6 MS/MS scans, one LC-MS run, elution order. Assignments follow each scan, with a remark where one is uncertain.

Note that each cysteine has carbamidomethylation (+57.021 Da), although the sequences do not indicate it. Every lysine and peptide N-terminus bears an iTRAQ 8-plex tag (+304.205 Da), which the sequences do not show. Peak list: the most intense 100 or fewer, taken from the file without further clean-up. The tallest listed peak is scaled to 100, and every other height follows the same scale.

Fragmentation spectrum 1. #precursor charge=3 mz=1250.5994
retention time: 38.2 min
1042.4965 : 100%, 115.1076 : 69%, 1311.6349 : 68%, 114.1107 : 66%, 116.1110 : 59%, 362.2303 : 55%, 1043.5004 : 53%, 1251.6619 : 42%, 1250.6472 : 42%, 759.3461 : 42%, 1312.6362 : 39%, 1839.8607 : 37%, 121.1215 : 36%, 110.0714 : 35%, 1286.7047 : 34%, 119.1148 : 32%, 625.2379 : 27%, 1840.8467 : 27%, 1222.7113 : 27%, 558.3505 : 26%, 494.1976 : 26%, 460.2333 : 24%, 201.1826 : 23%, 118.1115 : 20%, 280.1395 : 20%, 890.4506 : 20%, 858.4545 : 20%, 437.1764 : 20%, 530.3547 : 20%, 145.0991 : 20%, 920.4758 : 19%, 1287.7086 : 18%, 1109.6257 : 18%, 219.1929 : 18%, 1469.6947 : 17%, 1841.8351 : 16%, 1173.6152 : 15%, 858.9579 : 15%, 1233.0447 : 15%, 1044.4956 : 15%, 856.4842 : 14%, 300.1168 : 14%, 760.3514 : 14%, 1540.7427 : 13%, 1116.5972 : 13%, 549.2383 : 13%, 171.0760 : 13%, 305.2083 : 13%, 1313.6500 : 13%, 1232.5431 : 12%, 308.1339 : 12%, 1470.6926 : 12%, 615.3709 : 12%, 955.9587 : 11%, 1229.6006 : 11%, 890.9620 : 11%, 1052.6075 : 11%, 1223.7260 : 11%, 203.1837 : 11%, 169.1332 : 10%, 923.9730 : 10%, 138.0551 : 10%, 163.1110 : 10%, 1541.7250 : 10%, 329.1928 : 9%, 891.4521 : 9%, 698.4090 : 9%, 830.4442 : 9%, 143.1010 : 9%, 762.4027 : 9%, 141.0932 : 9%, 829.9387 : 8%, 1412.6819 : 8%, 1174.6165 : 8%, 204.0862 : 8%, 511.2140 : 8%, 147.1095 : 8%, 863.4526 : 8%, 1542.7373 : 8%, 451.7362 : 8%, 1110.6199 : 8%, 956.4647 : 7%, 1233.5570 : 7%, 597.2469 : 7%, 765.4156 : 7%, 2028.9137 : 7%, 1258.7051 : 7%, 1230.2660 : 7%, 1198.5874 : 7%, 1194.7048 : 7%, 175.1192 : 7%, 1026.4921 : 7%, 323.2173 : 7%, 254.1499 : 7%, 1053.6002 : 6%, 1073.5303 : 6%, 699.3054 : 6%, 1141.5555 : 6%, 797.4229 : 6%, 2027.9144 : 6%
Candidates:
1. GPVGM[Oxidation]TGPVGLP[Oxidation]GHEGMP[Oxidation]GEAGTP[Oxidation]GVP[Oxidation]GLP[Oxidation]GEMGPR: 70%
2. other: 30%
Peak annotations: Imm-H at 110.0714, reporter at 114.1107, reporter at 115.1076, reporter at 116.1110, reporter at 118.1115, reporter at 119.1148, reporter at 121.1215, internal P[Oxidation]G at 171.0760, y_1 at 175.1192, internal PVG at 254.1499, internal P[Oxidation]GE at 300.1168, internal P[Oxidation]GH at 308.1339, y_3 at 329.1928, b_1 at 362.2303, internal P[Oxidation]GHE at 437.1764, y_4 at 460.2333, internal P[Oxidation]GHEG at 494.1976, a_3 at 530.3547, b_3 at 558.3505, b_4 at 615.3709, internal P[Oxidation]GHEGM at 625.2379, b_5-CH4SO at 698.4090, y_7 at 759.3461, y_7 13C at 760.3514, b_5 at 762.4027, b_14^2 at 797.4229, b_7-CH4SO at 856.4842, b_6 at 863.4526, b_16^2 at 890.4506, b_7 at 920.4758, b_17^2 at 955.9587, b_17^2 13C at 956.4647, y_10 at 1042.4965, y_10 13C at 1043.5004, y_10 13C2 at 1044.4956, b_9-CH4SO at 1052.6075, b_10-CH4SO at 1109.6257, b_10-CH4SO 13C at 1110.6199, b_9 at 1116.5972, y_11 at 1141.5555, b_10 at 1173.6152, b_10 13C at 1174.6165, y_12 at 1198.5874, b_11-CH4SO at 1222.7113, y_25^2 at 1232.5431, y_25^2 13C at 1233.0447, y_25^2 13C2 at 1233.5570, a_11 at 1258.7051, b_11 at 1286.7047, b_11 13C at 1287.7086, y_13 at 1311.6349, y_13 13C at 1312.6362, y_13 13C2 at 1313.6500, y_14 at 1412.6819, y_15 at 1469.6947, y_15 13C at 1470.6926, y_16 at 1540.7427, y_19 at 1839.8607, y_21 at 2027.9144, y_21 13C at 2028.9137

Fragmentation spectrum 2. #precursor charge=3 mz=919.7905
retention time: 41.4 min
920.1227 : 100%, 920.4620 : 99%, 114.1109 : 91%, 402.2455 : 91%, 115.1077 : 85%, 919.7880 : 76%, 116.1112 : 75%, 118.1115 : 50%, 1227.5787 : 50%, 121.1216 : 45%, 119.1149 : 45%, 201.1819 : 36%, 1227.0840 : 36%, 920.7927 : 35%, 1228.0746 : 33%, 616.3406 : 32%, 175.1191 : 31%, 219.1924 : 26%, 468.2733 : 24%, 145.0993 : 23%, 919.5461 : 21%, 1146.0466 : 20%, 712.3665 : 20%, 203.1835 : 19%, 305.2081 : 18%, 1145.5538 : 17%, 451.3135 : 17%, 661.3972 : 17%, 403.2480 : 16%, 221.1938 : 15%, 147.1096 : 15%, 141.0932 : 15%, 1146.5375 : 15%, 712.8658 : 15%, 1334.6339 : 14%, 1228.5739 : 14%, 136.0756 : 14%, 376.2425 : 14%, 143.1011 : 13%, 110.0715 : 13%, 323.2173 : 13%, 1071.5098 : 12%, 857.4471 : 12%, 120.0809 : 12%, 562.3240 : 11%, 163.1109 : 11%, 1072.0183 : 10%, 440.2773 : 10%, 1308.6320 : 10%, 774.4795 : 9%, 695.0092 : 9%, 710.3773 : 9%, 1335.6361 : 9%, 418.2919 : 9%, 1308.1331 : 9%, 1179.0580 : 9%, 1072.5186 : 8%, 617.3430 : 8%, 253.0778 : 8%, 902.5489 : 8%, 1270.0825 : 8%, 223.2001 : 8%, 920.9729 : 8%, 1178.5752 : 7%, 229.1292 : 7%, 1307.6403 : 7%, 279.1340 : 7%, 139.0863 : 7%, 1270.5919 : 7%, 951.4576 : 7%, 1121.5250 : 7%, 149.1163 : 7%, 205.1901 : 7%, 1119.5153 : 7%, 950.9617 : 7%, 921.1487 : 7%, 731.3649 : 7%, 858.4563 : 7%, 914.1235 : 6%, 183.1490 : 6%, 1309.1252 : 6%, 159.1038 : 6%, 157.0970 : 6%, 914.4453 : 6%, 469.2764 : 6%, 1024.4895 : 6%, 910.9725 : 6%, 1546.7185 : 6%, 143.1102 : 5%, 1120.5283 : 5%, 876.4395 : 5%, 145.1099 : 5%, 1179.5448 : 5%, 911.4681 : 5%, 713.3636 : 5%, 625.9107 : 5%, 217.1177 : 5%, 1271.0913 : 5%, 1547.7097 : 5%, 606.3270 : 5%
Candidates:
1. YGGQFPSR[Methyl]PDNVNFEDVDGVAR: 85%
2. other: 15%
Chemical formula: C114[13C]7H181N34[15N]O39 | Calculated monoisotopic mass: 2756.3461 Da | Error: +1.3 ppm
Peak annotations: reporter at 114.1109, reporter at 115.1077, reporter at 116.1112, reporter at 118.1115, reporter at 119.1149, reporter at 121.1216, Imm-Y at 136.0756, internal GV at 157.0970, y_1 at 175.1191, y_2-NH3 at 229.1292, y_4 at 402.2455, y_4 13C at 403.2480, a_1 at 440.2773, b_1 at 468.2733, b_1 13C at 469.2764, b_8^2 at 606.3270, y_6 at 616.3406, y_6 13C at 617.3430, b_4 at 710.3773, b_10^2 at 712.3665, b_10^2 13C at 712.8658, b_10^2 13C2 at 713.3636, y_7 at 731.3649, b_5 at 857.4471, b_5 13C at 858.4563, precursor-NH3^3 at 914.1235, precursor^3 at 919.7880, precursor^3 13C at 920.1227, precursor^3 13C2 at 920.4620, precursor^3 13C3 at 920.7927, y_17^2 at 950.9617, y_17^2 13C at 951.4576, y_18^2 at 1024.4895, b_16^2 at 1071.5098, b_16^2 13C at 1072.0183, b_16^2 13C2 at 1072.5186, y_10 at 1121.5250, y_21^2 at 1145.5538, y_21^2 13C at 1146.0466, b_18^2 at 1178.5752, y_12 at 1334.6339, y_12 13C at 1335.6361, y_14 at 1546.7185, y_14 13C at 1547.7097

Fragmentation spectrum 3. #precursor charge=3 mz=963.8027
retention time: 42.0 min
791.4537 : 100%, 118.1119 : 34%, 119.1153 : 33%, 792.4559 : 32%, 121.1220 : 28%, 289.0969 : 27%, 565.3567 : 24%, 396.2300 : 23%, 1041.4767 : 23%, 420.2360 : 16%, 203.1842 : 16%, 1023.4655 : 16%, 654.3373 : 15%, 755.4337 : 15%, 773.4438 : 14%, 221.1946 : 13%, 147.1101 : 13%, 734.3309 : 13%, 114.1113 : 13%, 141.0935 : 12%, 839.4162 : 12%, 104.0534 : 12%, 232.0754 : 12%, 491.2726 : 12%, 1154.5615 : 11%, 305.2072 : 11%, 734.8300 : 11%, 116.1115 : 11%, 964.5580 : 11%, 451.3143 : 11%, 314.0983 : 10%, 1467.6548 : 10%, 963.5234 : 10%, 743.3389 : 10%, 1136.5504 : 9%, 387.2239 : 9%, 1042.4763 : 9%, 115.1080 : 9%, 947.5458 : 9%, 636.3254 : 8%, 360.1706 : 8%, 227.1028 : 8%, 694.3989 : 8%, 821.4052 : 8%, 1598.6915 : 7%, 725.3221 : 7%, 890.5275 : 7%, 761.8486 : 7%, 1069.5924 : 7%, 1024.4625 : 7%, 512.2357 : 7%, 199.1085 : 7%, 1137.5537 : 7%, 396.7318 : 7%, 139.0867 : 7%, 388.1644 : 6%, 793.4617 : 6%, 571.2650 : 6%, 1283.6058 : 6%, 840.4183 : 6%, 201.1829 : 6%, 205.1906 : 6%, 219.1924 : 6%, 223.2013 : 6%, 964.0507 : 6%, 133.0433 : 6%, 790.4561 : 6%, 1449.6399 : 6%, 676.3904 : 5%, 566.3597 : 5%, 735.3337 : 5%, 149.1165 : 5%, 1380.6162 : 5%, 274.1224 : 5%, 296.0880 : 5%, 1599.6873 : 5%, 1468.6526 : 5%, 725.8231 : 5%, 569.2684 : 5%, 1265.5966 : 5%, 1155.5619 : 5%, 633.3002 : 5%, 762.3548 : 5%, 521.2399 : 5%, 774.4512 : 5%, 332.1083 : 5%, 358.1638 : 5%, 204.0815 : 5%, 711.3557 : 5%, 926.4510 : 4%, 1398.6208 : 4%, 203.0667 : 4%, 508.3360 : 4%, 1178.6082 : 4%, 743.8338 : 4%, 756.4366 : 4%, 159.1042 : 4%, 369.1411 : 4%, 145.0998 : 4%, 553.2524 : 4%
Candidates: no peptide assigned

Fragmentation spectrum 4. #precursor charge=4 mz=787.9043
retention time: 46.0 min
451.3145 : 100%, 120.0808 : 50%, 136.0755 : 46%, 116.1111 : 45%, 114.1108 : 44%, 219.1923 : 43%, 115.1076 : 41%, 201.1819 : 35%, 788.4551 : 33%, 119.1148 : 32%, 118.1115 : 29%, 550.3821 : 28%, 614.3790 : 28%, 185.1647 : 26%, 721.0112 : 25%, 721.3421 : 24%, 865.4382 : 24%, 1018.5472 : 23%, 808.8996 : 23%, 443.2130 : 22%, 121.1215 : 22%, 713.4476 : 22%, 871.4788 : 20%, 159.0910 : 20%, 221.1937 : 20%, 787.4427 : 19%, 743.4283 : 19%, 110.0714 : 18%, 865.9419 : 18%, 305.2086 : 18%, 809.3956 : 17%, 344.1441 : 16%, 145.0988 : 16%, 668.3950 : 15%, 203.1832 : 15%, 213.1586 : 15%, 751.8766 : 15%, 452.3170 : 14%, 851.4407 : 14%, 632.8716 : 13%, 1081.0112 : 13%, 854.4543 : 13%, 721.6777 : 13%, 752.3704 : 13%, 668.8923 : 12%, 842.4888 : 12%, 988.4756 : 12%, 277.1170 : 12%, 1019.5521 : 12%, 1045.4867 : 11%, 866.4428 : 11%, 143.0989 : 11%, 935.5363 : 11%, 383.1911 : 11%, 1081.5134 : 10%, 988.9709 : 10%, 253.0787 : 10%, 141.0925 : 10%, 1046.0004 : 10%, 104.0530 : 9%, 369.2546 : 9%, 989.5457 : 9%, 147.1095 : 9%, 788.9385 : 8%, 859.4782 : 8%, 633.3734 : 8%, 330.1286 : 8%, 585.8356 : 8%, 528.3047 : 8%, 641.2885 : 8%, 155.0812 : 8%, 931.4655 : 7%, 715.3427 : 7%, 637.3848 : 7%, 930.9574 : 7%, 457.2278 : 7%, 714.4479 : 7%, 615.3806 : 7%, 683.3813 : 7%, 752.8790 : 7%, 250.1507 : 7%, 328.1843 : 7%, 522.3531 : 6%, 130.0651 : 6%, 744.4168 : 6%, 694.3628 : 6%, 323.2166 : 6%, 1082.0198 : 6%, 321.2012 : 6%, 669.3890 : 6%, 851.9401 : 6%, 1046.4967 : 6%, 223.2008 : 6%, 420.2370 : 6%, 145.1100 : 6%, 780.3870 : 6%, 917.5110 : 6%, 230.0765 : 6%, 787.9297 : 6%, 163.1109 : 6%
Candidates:
1. KFGNN[Deamidated]GCNGGLMDNAFEYVK: 75%
2. KFGN[Deamidated]NGCNGGLMDNAFEYVK: 10%
The doubt is over which residue is modified.
Peak annotations (first sequence): Imm-M at 104.0530, reporter at 114.1108, reporter at 115.1076, reporter at 116.1111, reporter at 118.1115, reporter at 119.1148, reporter at 121.1215, Imm-Y at 136.0755, intact tag at 305.2086, b_1^2 at 369.2546, y_1 at 451.3145, y_1 13C at 452.3170, y_2 at 550.3821, b_5^2 at 585.8356, b_7^2 at 694.3628, y_3 at 713.4476, y_3 13C at 714.4479, y_4 at 842.4888, y_5 at 989.5457

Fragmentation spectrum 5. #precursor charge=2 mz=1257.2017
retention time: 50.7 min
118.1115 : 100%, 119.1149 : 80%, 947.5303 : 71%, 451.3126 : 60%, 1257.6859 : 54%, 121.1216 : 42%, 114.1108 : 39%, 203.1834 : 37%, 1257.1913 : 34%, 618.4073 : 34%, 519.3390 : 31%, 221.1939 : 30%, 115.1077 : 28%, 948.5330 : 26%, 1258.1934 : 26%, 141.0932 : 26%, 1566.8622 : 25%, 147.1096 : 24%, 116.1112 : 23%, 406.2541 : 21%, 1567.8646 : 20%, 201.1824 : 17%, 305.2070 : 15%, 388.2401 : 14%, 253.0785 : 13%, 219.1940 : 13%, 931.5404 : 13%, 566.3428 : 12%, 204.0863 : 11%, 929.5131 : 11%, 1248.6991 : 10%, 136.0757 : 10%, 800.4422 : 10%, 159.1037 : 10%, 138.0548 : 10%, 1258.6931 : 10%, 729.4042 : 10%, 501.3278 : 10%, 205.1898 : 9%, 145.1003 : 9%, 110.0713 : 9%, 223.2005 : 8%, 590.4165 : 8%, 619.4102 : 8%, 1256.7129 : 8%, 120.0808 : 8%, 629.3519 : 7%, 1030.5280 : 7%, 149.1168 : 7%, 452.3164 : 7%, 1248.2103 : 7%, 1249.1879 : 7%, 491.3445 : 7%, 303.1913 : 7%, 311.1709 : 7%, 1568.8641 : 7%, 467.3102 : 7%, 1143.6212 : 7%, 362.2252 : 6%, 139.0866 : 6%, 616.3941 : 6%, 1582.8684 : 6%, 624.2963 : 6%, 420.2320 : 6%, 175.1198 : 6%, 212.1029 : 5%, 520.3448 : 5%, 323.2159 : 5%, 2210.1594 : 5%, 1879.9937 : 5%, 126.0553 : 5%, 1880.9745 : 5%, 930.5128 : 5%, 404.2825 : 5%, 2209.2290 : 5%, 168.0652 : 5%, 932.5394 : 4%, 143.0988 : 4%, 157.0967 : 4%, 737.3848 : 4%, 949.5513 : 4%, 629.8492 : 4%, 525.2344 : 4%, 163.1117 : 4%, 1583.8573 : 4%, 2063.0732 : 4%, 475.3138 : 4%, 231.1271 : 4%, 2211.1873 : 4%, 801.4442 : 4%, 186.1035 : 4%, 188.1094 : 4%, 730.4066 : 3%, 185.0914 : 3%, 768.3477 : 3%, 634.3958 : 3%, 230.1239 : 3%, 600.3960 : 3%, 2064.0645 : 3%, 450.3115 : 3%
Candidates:
1. TIVP[Oxidation]TDPNVILTEAYDK: 60%
2. other: 40%
Peak annotations: reporter at 114.1108, reporter at 115.1077, reporter at 116.1112, reporter at 118.1115, reporter at 119.1149, reporter at 121.1216, Imm-Y at 136.0757, internal PN at 212.1029, internal PNV at 311.1709, b_1 at 406.2541, y_1 at 451.3126, y_1 13C at 452.3164, a_2 at 491.3445, b_2-H2O at 501.3278, b_2 at 519.3390, b_2 13C at 520.3448, y_2 at 566.3428, a_3 at 590.4165, b_3-H2O at 600.3960, b_3 at 618.4073, b_3 13C at 619.4102, y_3 at 729.4042, y_3 13C at 730.4066, y_4 at 800.4422, y_4 13C at 801.4442, b_6-H2O at 929.5131, b_6-H2O 13C at 930.5128, b_6 at 947.5303, b_6 13C at 948.5330, y_6 at 1030.5280, y_7 at 1143.6212, precursor^2 at 1257.1913, precursor^2 13C at 1257.6859, precursor^2 13C2 at 1258.1934, precursor^2 13C3 at 1258.6931, y_11 at 1566.8622, y_11 13C at 1567.8646, y_11 13C2 at 1568.8641, b_16 at 2063.0732, b_16 13C at 2064.0645

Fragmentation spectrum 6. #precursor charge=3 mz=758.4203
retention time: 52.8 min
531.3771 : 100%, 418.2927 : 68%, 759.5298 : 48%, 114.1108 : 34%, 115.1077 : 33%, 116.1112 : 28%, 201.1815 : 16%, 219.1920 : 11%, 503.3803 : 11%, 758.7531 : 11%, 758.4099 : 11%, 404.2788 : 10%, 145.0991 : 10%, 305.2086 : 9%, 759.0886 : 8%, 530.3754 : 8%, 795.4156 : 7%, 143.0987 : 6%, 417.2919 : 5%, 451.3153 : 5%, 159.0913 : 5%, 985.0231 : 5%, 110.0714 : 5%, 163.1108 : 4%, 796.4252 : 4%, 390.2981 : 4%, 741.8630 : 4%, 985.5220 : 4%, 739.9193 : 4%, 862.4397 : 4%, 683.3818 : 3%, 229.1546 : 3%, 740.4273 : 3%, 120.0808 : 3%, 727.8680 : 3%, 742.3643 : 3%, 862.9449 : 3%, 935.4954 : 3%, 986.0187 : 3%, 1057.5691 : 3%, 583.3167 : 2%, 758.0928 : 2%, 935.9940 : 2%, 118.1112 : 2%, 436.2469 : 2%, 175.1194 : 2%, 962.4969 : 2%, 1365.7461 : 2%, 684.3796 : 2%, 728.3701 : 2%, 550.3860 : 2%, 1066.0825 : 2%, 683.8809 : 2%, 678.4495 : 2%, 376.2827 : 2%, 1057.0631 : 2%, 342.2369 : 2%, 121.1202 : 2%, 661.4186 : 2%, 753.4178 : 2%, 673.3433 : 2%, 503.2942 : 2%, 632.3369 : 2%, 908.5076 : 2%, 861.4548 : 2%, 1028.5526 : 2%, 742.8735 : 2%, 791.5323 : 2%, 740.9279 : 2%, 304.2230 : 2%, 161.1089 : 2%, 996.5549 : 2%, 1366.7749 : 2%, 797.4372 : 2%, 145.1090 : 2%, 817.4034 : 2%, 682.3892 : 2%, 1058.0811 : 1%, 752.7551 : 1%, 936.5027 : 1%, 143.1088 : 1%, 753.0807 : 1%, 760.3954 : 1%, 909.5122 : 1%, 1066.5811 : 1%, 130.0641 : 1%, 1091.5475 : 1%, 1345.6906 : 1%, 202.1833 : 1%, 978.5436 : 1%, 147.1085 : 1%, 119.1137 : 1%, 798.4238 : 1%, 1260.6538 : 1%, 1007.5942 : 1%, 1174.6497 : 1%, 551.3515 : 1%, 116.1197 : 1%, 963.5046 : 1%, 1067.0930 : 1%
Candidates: unknown

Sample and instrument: Sample source (organism): Penaeus vannamei. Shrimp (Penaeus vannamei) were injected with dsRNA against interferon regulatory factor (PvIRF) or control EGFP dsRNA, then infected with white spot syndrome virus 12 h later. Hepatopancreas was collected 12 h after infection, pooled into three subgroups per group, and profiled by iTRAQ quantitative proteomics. Recorded for this sample: material: hepatopancreas; treatment: white spot syndrome virus infection; time: 12 h post infection. Proteins were digested with trypsin. Data were collected on Q Exactive HF.